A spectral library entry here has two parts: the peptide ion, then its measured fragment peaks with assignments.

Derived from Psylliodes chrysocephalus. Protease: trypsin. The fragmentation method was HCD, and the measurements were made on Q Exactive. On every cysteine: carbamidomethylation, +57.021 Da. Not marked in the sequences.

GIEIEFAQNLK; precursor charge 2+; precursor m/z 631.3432
(143.118, 100) "a(2)"
(200.103, 83) "int AQ"
(171.113, 77) "b(2)"
(300.155, 55) "b(3)"
(849.447, 49) "y(7)"
(183.076, 48)
(720.405, 39) "y(6)"
(1062.526, 33)
(329.145, 33)
(820.402, 32)
(962.529, 27) "y(8)"
(573.336, 26) "y(5)"
(215.139, 25) "int IE-28"
(147.113, 24) "y(1)"
(89.071, 23)
(933.486, 21)
(634.324, 20)
(197.129, 16)
(243.134, 16) "int IE"
(519.297, 14)
(374.240, 14) "y(3)"
(1091.569, 12) "y(9)"
(102.055, 11) "E immonium"
(260.197, 11) "y(2)"
(166.050, 10)
(159.091, 10)
(354.166, 10) "int EIE-18"
(502.298, 10) "y(4)"
(225.123, 9) "int IE-18"
(120.081, 9) "F immonium"
(312.120, 9)
(130.087, 9) "y(1)-17"
(246.181, 9)
(586.793, 9)
(129.102, 9) "y(1)-18"
(462.145, 7)
(831.432, 7) "y(7)-18"
(485.273, 7) "y(4)-17"
(1173.566, 7)
(574.329, 6)
(1044.517, 5)
(429.202, 5)
(389.147, 5)
(703.355, 4)
(110.072, 4)
(575.227, 4)
(411.196, 4)
(357.214, 4) "y(3)-17"
(413.239, 4) "b(4)"
(1073.562, 4) "y(9)-18"
(258.108, 4)
(228.134, 4) "int NL"
(172.107, 3) "int AQ-28"
(276.064, 2)
(171.096, 2)
(359.265, 2)
(372.178, 2) "int EIE"
(484.215, 2)
(704.272, 2)
(274.120, 2)
(484.288, 2) "y(4)-18"
(282.144, 2) "b(3)-18"
(246.125, 2)
(526.237, 2)
Confidence: almost certain

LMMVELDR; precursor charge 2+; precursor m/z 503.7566
(217.137, 100) "a(2)"
(762.381, 86) "y(6)"
(169.134, 85)
(245.132, 51) "b(2)"
(86.097, 47) "L/I immonium"
(631.341, 43) "y(5)"
(532.272, 36) "y(4)"
(175.119, 29) "y(1)"
(104.053, 18) "M immonium"
(203.121, 15) "int MV-28"
(893.423, 15) "y(7)"
(403.230, 10) "y(3)"
(120.081, 8)
(262.151, 7)
(231.116, 7) "int MV"
(72.081, 7) "V immonium"
(387.198, 7)
(70.066, 6)
(376.169, 6) "b(3)"
(514.256, 6) "y(4)-18"
(205.100, 5)
(157.097, 5)
(201.123, 5) "int VE-28"
(263.088, 5) "int MM"
(474.207, 5)
(235.093, 4) "int MM-28"
(159.091, 4)
(360.158, 3) "int MVE"
(229.118, 3) "int VE"
(187.089, 3)
(228.105, 3)
(290.144, 3) "y(2)"
(490.260, 3)
(273.119, 3) "y(2)-17"
(84.705, 3)
(284.139, 3)
(375.200, 3)
(102.055, 3) "E immonium"
(516.246, 3)
(381.693, 3) "y(6)^2"
(187.144, 3)
(791.418, 3)
(136.076, 2)
(84.081, 2)
(129.102, 2)
(158.091, 2) "y(1)-17"
(84.712, 2)
(169.146, 2)
(305.093, 2)
(305.134, 2)
(173.093, 2)
(169.150, 2)
(124.112, 2)
(217.156, 2)
(70.147, 1)
(631.459, 1)
(234.123, 1)
(169.117, 1)
(515.253, 1)
(215.139, 1)
(201.087, 1)
(262.121, 1)
(386.204, 1) "y(3)-17"
(199.181, 1)
Confidence: almost certain

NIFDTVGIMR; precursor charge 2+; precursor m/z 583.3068
(200.139, 100) "a(2)"
(86.097, 64) "L/I immonium"
(938.479, 53) "y(8)"
(120.081, 32) "F immonium"
(228.135, 24) "b(2)"
(136.076, 17)
(791.409, 17) "y(7)"
(676.382, 16) "y(6)"
(183.113, 13) "int TV-18"
(199.180, 13)
(129.102, 13)
(476.267, 10) "y(4)"
(147.113, 10)
(175.119, 9) "y(1)"
(155.118, 9)
(84.081, 7)
(159.092, 6)
(288.201, 6)
(102.055, 6)
(84.045, 6)
(110.072, 6)
(201.123, 6) "int TV"
(305.119, 5)
(88.040, 5) "D immonium"
(227.175, 5)
(185.165, 5)
(141.103, 5)
(596.279, 5)
(575.330, 4) "y(5)"
(173.129, 4) "int TV-28"
(1061.536, 4)
(157.134, 4)
(169.134, 4)
(130.087, 4)
(215.139, 4)
(183.150, 4)
(233.164, 4)
(217.136, 3) "int IM-28"
(143.118, 3) "int GI-28"
(891.525, 3)
(306.156, 3) "y(2)"
(101.071, 2)
(260.197, 2)
(375.202, 2) "b(3)"
(921.462, 2)
(743.354, 2)
(469.756, 2)
(244.164, 2)
(197.128, 2)
(187.145, 2)
(376.192, 2)
(774.404, 2)
(131.119, 2)
(87.056, 2) "a(1)"
(249.161, 2)
(477.256, 2)
(104.053, 2) "M immonium"
(731.890, 2)
(274.122, 2)
(171.113, 2) "int GI"
(245.131, 2) "int IM"
(353.219, 2)
(531.273, 1)
(187.107, 1)
Confidence: almost certain